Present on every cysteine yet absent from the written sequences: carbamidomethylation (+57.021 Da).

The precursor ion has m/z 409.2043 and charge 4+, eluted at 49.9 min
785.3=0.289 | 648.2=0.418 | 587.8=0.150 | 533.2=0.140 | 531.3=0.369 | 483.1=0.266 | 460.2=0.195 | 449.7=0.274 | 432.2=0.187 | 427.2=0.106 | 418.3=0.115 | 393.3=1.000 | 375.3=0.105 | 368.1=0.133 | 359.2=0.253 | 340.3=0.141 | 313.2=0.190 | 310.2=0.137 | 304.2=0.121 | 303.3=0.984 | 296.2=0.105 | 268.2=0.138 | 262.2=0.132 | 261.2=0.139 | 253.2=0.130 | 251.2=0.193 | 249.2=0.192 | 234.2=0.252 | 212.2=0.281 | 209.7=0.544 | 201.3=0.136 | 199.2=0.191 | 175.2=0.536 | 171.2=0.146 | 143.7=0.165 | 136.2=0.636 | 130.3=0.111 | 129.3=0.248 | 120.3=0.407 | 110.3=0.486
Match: TPNFLYLHDDDKR
Certainty: very high, 99%
Alternative assignments: none
Mods: none
Intensity explained: 67%
Bonds covered: 11 of 12
Taxon: Salmonella phage
Measured neutral mass: 1632.788 Da
Fragment ions:
110.3: imm H
120.3: imm F
136.2: imm Y
171.2: a2
175.2: y1
199.2: b2
209.7: y3++
296.2: b3-NH3
303.3: y2
313.2: b3
393.3: y6++
418.3: y3
449.7: y7++
460.2: b4
531.3: y8++
533.2: y4
587.8: y9++
648.2: y5
785.3: y6

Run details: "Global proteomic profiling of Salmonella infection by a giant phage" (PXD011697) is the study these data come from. Organism of origin: Salmonella phage SPN3US. Experimental condition: material: cells; medium: M9CA medium with glucose. The digesting enzyme was trypsin. Recorded on Orbitrap Fusion Lumos. Fragment m/z values are accurate only to about 0.5.